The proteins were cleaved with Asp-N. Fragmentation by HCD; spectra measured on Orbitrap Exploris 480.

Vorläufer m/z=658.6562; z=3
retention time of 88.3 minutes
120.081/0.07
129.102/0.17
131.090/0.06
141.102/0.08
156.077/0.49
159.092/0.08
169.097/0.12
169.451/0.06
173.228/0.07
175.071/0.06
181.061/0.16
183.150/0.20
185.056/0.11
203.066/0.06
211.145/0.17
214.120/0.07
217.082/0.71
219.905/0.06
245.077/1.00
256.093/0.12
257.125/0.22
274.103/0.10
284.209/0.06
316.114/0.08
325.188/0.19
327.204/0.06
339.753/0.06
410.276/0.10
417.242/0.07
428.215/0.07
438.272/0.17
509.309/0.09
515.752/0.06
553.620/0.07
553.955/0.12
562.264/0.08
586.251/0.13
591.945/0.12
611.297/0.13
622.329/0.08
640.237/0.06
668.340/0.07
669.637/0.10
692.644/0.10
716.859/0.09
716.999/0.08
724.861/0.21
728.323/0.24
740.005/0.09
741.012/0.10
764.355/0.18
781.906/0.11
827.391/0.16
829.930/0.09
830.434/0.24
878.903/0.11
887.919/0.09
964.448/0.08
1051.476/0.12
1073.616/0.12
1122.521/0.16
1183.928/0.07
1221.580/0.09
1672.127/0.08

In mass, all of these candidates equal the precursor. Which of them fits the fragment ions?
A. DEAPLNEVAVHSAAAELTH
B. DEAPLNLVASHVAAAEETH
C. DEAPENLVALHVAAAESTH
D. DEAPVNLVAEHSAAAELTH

Choice B (DEAPLNLVASHVAAAEETH).

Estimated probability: 0.99
Peak identities: {"245.077": "b2", "217.082": "a2", "156.077": "y1", "728.323": "y7", "257.125": "y2", "724.861": "y14²⁺", "183.150": "int(PL-CO)", "325.188": "int(PLN)", "211.145": "int(PL)", "438.272": "int(PLNL)", "1122.521": "y11", "827.391": "y8", "611.297": "y12²⁺", "586.251": "y5", "1051.476": "y10", "553.955": "y16³⁺+i", "169.097": "int(AP)", "1221.580": "y12", "829.930": "y16²⁺", "316.114": "b3", "964.448": "y9", "141.102": "int(AP-CO)", "214.120": "int(AAA)", "553.620": "y16³⁺", "327.204": "int(NLV)"}